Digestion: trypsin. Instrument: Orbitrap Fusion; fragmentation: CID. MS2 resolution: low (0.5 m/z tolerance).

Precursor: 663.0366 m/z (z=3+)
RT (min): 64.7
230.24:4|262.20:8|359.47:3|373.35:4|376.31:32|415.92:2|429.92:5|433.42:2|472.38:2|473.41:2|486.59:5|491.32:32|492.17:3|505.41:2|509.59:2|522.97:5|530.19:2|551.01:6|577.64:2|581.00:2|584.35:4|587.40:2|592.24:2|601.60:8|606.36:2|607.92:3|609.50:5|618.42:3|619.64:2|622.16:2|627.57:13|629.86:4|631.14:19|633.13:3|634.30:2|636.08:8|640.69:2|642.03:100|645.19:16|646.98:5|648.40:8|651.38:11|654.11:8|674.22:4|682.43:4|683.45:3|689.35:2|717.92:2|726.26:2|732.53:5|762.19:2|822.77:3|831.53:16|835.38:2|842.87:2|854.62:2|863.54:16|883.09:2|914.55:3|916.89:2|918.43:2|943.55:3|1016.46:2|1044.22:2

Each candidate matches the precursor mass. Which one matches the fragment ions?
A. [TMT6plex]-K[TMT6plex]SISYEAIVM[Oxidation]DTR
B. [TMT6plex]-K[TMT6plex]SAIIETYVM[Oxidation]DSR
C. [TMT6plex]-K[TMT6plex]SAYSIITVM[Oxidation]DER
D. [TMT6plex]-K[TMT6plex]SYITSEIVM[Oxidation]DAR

B, sequence [TMT6plex]-K[TMT6plex]SAIIETYVM[Oxidation]DSR. Series b and y, matched ions: 3 for A, 13 for B, 5 for C and 3 for D.

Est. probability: 0.99
Matched peaks: 262.20 is y2; 1016.46 is y8; 373.35 is b3^2; 429.92 is b4^2; 551.01 is b6^2; 601.60 is b7^2; 732.53 is b9^2; 863.54 is b11^2